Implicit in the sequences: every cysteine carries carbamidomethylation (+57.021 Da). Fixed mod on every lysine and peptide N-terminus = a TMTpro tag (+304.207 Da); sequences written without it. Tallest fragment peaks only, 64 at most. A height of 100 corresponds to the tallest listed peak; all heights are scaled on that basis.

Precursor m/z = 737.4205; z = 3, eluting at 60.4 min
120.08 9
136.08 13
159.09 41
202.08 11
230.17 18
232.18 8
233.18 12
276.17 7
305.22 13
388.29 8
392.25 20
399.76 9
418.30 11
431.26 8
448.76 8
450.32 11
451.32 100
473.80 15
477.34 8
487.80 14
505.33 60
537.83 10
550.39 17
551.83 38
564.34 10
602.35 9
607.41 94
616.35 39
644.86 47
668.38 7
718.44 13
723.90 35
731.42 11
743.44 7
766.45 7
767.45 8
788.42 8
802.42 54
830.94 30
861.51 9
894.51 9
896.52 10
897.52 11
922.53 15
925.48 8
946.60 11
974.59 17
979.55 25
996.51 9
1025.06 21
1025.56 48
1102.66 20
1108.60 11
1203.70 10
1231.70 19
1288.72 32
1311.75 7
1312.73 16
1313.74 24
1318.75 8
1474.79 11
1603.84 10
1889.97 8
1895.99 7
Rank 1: RGEITIQEGWEGVK, firm
Modified residues: only the fixed ones; Chemical formula: C86[13C]14H162N22[15N]4O29; Calculated mass: 2209.2352 Da; Bond coverage: 9 of 13; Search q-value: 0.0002; From protein: Ras-related protein Rab-39B (Rab39b, Q8BHC1); Taxon: Mus musculus; Order not shown by the fragments: R1-T5
Annotated peaks:
mz,ion
451.32,y1
607.41,y3
802.42,b11++
644.86,b9++
159.09,immonium W
616.35,b8++
551.83,b7++
1288.72,b9
830.94,b12++
979.55,y6
1102.66,b7
1231.70,b8
974.59,b6
550.39,y2
922.53,y5
487.80,b6++
718.44,y4-H2O
305.22,tag ion
1108.60,y7
1474.79,b10
946.60,a6
731.42,precursor-H2O+++
1603.84,b11
1203.70,a8
861.51,b5
431.26,b5++
743.44,b4-NH3

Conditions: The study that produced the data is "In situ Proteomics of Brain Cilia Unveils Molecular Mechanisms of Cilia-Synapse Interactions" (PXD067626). Organism: Mus musculus. Recorded for this sample: extract: streptavidin-enriched biotinylated proteins; fraction: fraction 6. Digestion of the proteins employed trypsin. Fragmentation: HCD.